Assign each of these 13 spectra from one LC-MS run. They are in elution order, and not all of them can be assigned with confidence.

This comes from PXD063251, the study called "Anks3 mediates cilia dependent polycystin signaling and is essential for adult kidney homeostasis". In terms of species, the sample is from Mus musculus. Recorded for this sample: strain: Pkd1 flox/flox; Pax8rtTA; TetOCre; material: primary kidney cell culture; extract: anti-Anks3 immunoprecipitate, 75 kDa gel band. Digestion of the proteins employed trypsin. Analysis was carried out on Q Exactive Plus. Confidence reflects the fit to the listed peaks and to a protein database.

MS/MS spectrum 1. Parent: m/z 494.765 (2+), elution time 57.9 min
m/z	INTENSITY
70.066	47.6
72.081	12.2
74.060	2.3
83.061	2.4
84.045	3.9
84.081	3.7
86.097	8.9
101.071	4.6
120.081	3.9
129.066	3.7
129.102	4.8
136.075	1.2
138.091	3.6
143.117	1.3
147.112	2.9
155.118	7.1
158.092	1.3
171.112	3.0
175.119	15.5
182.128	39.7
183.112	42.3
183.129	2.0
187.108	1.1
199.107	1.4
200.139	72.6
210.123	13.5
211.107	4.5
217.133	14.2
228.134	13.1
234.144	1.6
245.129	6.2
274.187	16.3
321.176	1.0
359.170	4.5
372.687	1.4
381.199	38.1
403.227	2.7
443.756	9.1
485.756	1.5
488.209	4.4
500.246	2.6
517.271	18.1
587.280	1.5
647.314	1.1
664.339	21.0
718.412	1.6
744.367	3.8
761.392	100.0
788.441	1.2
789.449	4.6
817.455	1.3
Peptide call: QVPFNEVR
ID confidence: near certain
Bonds covered: 6 of 7
Marked peaks:
imm P	70.066
imm V	72.081
imm E-H2O	84.045
a1	101.071
imm F	120.081
y1-NH3	158.092
y1	175.119
a2	200.139
b2-H2O	210.123
b2-NH3	211.107
PF-CO internal	217.133
b2	228.134
PF internal	245.129
y2	274.187
PFN internal	359.170
y6-NH3(2+)	372.687
y6(2+)	381.199
y3	403.227
precursor-H2O(2+)	485.756
PFNE internal	488.209
y4-NH3	500.246
y4	517.271
PFNEV internal	587.280
y5-NH3	647.314
y5	664.339
y6-NH3	744.367
y6	761.392

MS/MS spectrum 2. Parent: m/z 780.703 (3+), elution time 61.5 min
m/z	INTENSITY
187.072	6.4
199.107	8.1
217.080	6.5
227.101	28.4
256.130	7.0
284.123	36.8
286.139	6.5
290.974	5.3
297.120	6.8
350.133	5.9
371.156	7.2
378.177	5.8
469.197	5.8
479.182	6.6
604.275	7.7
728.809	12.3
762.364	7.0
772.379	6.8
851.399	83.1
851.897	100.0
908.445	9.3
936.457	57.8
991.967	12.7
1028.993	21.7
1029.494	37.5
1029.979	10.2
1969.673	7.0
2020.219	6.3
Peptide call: GPEGQGLPEVETREDEEQNVK
ID confidence: toss-up
Marked peaks:
EG internal	187.072
PE-CO internal	199.107
PE internal	227.101
a3	256.130
b3	284.123
b5	469.197
y14(2+)	851.399
y14(2+) M+1	851.897
y16(2+)	936.457
y17-NH3(2+)	991.967
y18(2+)	1028.993
y18(2+) M+1	1029.494

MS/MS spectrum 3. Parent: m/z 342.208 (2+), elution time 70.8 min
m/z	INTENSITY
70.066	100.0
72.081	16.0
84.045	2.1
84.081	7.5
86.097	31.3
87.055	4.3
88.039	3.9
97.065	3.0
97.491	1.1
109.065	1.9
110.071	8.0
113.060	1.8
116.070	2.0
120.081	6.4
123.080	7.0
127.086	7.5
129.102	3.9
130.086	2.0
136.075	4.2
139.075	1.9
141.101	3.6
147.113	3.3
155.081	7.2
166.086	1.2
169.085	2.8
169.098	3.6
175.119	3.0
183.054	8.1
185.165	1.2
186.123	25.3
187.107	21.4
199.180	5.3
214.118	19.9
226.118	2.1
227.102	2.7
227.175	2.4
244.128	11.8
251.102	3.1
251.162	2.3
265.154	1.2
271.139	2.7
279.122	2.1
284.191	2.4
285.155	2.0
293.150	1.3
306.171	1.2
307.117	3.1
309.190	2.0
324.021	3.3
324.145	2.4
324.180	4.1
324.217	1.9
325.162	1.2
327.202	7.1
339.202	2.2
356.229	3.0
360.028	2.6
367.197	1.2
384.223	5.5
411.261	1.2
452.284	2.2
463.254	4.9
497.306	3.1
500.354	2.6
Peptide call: NVIIGPA
ID confidence: very likely
Bonds covered: 4 of 6
Marked peaks:
imm P	70.066
imm V	72.081
imm L/I	86.097
a1	87.055
GP-CO internal	127.086
GP internal	155.081
y2-H2O	169.098
a2	186.123
y2	187.107
II-CO internal	199.180
b2	214.118
y3-H2O	226.118
II internal	227.175
y3	244.128
b3-H2O	309.190
b3	327.202
y4-H2O	339.202
b5	497.306

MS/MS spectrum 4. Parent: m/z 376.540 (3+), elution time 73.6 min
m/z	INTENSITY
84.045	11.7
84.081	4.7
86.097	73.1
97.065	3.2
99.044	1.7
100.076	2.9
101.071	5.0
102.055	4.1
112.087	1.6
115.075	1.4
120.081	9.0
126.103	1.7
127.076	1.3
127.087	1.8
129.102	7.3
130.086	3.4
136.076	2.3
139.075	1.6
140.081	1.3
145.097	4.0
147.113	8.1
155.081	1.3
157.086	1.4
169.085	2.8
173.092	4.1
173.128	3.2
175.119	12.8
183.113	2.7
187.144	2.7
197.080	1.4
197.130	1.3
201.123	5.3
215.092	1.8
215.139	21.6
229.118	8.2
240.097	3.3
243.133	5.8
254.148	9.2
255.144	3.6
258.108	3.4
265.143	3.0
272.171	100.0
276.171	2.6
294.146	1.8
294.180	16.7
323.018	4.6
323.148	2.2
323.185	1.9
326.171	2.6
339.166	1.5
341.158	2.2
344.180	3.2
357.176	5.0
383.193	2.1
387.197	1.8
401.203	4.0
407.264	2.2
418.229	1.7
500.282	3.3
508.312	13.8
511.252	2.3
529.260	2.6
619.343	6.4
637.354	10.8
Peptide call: ATVEQVLDPR
ID confidence: near certain
Bonds covered: 7 of 9
Marked peaks:
imm E-H2O	84.045
imm L/I	86.097
imm Q	101.071
imm E	102.055
imm R-NH3	112.087
a2	145.097
b2-H2O	155.081
b2	173.092
TV-CO internal	173.128
y1	175.119
TV-H2O internal	183.113
TV internal	201.123
VE internal	229.118
EQ-H2O internal	240.097
b3-H2O	254.148
y2-NH3	255.144
EQ internal	258.108
y2	272.171
LDP internal	326.171
VEQ-H2O internal	339.166
VEQ internal	357.176
b4-H2O	383.193
y3	387.197
b4	401.203
y4	500.282
b5-H2O	511.252
b5	529.260

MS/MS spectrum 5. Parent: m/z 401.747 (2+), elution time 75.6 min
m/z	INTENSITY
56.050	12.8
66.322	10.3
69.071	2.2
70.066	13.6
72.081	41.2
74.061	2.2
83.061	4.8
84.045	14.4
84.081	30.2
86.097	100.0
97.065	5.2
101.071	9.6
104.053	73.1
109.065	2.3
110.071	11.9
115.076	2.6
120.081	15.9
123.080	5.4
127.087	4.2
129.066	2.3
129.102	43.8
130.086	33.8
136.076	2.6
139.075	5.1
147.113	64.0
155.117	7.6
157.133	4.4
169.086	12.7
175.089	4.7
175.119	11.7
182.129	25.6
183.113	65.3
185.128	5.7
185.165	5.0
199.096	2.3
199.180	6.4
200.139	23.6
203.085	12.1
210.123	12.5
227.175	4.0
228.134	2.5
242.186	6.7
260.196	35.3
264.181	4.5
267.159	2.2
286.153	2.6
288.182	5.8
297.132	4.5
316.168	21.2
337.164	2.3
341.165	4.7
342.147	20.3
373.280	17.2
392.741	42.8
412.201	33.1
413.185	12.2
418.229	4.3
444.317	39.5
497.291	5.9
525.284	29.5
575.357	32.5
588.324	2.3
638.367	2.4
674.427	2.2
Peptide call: QVMALLK
ID confidence: near certain
Bonds covered: 6 of 6
Marked peaks:
imm V	72.081
imm Q-NH3	84.045
imm K-NH3	84.081
imm L/I	86.097
a1	101.071
imm M	104.053
y1-H2O	129.102
y1-NH3	130.086
y1	147.113
AL-CO internal	157.133
MA-CO internal	175.089
AL internal	185.128
LL-CO internal	199.180
a2	200.139
MA internal	203.085
b2-H2O	210.123
LL internal	227.175
b2	228.134
y2-H2O	242.186
y2	260.196
y5(2+)	288.182
MAL internal	316.168
b3-H2O	341.165
b3-NH3	342.147
y3	373.280
precursor-H2O(2+)	392.741
b4-H2O	412.201
b4-NH3	413.185
y4	444.317
b5-H2O	525.284
y5	575.357
b6-H2O	638.367
y6	674.427

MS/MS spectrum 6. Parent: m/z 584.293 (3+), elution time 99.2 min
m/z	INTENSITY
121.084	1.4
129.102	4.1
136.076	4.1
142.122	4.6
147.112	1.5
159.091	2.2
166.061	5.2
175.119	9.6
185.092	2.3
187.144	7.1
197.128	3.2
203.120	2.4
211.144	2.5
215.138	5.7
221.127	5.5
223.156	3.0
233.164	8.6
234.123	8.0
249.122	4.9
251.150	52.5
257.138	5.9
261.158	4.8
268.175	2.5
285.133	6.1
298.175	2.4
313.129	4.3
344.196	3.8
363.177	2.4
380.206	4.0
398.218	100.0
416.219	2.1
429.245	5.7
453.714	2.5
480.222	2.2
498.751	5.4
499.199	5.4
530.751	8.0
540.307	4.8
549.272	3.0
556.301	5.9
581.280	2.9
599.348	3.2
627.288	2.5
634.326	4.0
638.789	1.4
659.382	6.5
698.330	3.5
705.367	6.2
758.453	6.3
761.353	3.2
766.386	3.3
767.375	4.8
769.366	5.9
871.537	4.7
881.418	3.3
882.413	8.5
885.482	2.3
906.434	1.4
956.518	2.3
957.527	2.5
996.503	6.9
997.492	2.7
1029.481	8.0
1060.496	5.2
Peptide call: ITFLDTPGHAAFSAM[Oxidation]R
ID confidence: near certain
Bonds covered: 10 of 15
Marked peaks:
y1	175.119
a2	187.144
b2-H2O	197.128
b2	215.138
b3-H2O	344.196
y8(2+)	453.714
y4	480.222
y10-CH4SO(2+)	498.751
y10(2+)	530.751
y11(2+)	581.280
y5	627.288
y6-CH4SO	634.326
y12(2+)	638.789
y6	698.330
y7-CH4SO	705.367
y7	769.366
y10-CH4SO	996.503
y10	1060.496

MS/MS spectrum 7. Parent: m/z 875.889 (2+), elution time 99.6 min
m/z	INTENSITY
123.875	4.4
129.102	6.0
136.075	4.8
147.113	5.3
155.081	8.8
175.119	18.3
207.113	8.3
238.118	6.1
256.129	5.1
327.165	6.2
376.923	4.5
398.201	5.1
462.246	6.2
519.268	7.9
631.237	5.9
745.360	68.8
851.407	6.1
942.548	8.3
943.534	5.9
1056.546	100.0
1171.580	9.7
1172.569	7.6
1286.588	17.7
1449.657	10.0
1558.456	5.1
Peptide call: GPM[Oxidation]YDDPTLPEGWTR
ID confidence: near certain
Bonds covered: 9 of 14
Marked peaks:
imm Y	136.075
b2	155.081
y1	175.119
b3-CH4SO	238.118
y3	462.246
y4	519.268
b6-CH4SO	631.237
y6	745.360
y9	1056.546
y10	1171.580
y11	1286.588
y12	1449.657

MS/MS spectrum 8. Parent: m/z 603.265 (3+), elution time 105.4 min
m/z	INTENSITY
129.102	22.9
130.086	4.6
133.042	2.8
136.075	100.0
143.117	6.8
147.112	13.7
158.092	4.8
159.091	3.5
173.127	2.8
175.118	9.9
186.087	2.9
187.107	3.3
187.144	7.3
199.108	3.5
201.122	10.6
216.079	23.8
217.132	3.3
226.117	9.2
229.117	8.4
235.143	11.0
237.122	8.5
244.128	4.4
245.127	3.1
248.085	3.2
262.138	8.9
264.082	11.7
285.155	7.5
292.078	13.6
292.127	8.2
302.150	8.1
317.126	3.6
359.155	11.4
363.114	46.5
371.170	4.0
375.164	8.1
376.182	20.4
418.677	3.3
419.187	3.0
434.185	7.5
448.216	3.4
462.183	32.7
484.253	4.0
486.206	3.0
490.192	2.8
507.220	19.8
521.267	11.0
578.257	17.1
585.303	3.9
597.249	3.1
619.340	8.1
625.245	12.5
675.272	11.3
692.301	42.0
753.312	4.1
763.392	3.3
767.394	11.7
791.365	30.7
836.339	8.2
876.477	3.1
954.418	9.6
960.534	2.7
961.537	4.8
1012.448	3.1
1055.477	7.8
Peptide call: C[Carbamidomethyl]MAVYQTYVNAMNDK
ID confidence: near certain
Bonds covered: 13 of 14
Marked peaks:
y1-H2O	129.102
y1-NH3	130.086
a1	133.042
imm Y	136.075
y1	147.112
NA-CO internal	158.092
NA internal	186.087
y2-H2O	244.128
y2	262.138
a2	264.082
VNA internal	285.155
b2	292.078
YQ internal	292.127
MAV internal	302.150
NAM internal	317.126
y3-NH3	359.155
b3	363.114
y3	376.182
a4	434.185
YVNA internal	448.216
b4	462.183
y4-NH3	490.192
y4	507.220
y5	578.257
a5	597.249
b5	625.245
y6-NH3	675.272
y6	692.301
b6	753.312
y7	791.365
b7-H2O	836.339
y8	954.418
y9	1055.477

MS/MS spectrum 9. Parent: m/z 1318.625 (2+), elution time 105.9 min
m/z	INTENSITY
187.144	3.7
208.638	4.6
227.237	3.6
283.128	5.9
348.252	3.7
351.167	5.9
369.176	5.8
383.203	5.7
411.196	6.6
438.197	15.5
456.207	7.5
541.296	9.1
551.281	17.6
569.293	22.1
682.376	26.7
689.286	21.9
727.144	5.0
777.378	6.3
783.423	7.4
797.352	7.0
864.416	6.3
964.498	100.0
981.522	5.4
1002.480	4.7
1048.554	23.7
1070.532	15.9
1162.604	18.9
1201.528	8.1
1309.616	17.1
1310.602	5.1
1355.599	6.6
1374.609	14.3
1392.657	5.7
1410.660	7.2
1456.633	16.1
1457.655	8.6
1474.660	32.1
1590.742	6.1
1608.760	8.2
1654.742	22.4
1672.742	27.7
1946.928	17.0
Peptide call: SNSSGNLHM[Oxidation]SGLTATPTPPSSSIITY
ID confidence: toss-up
Marked peaks:
y2	283.128
PPSS internal	369.176
PPSSS internal	456.207
PPSSSI internal	569.293
b8	797.352
y9	964.498
y11	1162.604
b12	1201.528
precursor-H2O(2+)	1309.616
b14-H2O	1355.599
b15-CH4SO	1410.660
b15-H2O	1456.633
b15	1474.660
b17-CH4SO	1608.760
b17-H2O	1654.742
b17	1672.742

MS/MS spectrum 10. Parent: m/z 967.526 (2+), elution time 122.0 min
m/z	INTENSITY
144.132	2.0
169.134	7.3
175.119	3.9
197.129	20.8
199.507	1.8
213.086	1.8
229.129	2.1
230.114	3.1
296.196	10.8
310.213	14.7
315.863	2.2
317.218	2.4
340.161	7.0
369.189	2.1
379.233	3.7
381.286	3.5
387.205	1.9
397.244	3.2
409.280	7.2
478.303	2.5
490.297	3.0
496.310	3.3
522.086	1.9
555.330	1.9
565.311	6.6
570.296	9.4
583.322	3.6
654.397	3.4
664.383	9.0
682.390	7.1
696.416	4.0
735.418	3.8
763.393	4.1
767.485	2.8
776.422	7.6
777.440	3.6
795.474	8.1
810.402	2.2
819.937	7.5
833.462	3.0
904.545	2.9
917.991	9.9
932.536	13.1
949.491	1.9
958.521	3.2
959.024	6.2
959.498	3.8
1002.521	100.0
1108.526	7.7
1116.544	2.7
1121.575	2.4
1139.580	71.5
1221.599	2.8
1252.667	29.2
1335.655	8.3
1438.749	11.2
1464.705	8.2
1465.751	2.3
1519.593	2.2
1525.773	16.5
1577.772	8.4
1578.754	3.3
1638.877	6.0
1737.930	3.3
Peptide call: VPVLSWIHPESQATITR
ID confidence: near certain
Bonds covered: 11 of 16
Marked peaks:
a2	169.134
y1	175.119
b2	197.129
b3	296.196
PVL internal	310.213
LSW-H2O internal	369.189
a4	381.286
LSW internal	387.205
PVLS internal	397.244
b4	409.280
b5-H2O	478.303
y4	490.297
b5	496.310
y10(2+)	570.296
PVLSW internal	583.322
a6	654.397
b6-H2O	664.383
b6	682.390
y13(2+)	763.393
a7	767.485
y7	776.422
b7	795.474
y14(2+)	819.937
a8	904.545
y16(2+)	917.991
b8	932.536
precursor-H2O(2+)	958.521
precursor-NH3(2+)	959.024
y9	1002.521
y10-H2O	1121.575
y10	1139.580
y11	1252.667
y12	1438.749
y13	1525.773
y14	1638.877
y15	1737.930

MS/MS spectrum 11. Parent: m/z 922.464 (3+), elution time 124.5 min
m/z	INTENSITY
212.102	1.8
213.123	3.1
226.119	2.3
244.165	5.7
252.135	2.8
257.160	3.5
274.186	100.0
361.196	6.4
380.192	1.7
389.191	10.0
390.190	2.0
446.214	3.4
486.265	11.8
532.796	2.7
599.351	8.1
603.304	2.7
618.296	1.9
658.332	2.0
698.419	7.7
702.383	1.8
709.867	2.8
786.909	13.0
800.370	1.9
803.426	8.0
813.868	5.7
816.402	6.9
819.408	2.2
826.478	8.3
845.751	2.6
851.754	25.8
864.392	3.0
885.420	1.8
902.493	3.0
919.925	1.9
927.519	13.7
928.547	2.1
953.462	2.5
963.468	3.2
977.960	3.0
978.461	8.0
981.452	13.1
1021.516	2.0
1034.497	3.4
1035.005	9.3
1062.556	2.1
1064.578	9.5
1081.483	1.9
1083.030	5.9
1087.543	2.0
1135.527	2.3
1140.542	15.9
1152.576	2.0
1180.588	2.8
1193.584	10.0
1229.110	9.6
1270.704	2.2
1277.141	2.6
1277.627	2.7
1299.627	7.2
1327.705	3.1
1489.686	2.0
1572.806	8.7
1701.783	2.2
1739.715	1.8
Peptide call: [Acetyl]-AVPPGHGPFSGFPGPQEHTQVLPDVR
ID confidence: very likely
Bonds covered: 13 of 25
Marked peaks:
b2	213.123
PQ internal	226.119
PPG internal	252.135
y2-NH3	257.160
y2	274.186
PGPQ internal	380.192
PPGH internal	389.191
PPGHG internal	446.214
y4	486.265
y9(2+)	532.796
y5	599.351
b7	658.332
y6	698.419
y12(2+)	709.867
y14(2+)	786.909
y23(3+)	819.408
y7	826.478
y24(3+)	851.754
b18(2+)	919.925
y8	927.519
b20(2+)	1034.497
y9	1064.578
y20(2+)	1083.030
b22(2+)	1140.542
b23-NH3(2+)	1180.588
b12	1193.584
y24(2+)	1277.141
y14	1572.806
b17	1701.783

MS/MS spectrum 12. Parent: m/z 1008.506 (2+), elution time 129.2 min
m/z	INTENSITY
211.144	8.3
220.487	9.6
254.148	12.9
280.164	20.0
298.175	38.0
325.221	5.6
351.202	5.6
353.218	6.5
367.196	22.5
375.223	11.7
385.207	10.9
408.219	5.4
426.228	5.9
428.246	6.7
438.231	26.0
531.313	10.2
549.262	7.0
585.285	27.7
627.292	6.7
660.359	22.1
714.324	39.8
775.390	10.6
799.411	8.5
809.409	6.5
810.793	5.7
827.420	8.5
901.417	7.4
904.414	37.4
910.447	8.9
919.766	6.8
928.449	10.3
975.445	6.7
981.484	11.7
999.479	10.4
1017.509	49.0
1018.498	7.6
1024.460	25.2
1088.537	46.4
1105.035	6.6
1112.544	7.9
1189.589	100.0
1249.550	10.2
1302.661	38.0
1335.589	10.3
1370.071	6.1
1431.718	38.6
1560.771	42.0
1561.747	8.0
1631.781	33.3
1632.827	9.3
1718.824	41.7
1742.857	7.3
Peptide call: SPLSAEELTAIEDEGVLDK
ID confidence: near certain
Bonds covered: 13 of 18
Marked peaks:
PL internal	211.144
b3-H2O	280.164
b3	298.175
b4-H2O	367.196
y3	375.223
b4	385.207
b5-H2O	438.231
y5	531.313
b6	585.285
PLSAEE internal	627.292
y6	660.359
b7	714.324
y7	775.390
a8	799.411
b8-H2O	809.409
b8	827.420
y8	904.414
b9-H2O	910.447
b9	928.449
b10-H2O	981.484
b10	999.479
y9	1017.509
y10	1088.537
y11	1189.589
y12	1302.661
y13	1431.718
y14	1560.771
y15	1631.781
y16	1718.824

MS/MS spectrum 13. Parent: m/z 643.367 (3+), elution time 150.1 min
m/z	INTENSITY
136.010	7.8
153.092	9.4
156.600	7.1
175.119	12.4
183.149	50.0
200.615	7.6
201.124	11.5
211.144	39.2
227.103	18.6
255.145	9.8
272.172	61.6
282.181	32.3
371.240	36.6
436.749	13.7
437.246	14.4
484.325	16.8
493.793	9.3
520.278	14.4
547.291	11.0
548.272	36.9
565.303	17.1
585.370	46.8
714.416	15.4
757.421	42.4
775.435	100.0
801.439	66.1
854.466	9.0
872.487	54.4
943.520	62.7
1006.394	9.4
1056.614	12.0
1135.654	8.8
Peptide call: QPEPLPLPLAASETLVPR
ID confidence: near certain
Bonds covered: 12 of 17
Marked peaks:
y1	175.119
PL-CO internal	183.149
PL internal	211.144
PE internal	227.103
y2-NH3	255.145
y2	272.172
PLA internal	282.181
y3	371.240
y8(2+)	436.749
y4	484.325
b5-H2O	547.291
b5-NH3	548.272
b5	565.303
y5	585.370
y6	714.416
b7-H2O	757.421
b7	775.435
y7	801.439
b8-H2O	854.466
b8	872.487
y9	943.520
b10	1056.614
y11-H2O	1135.654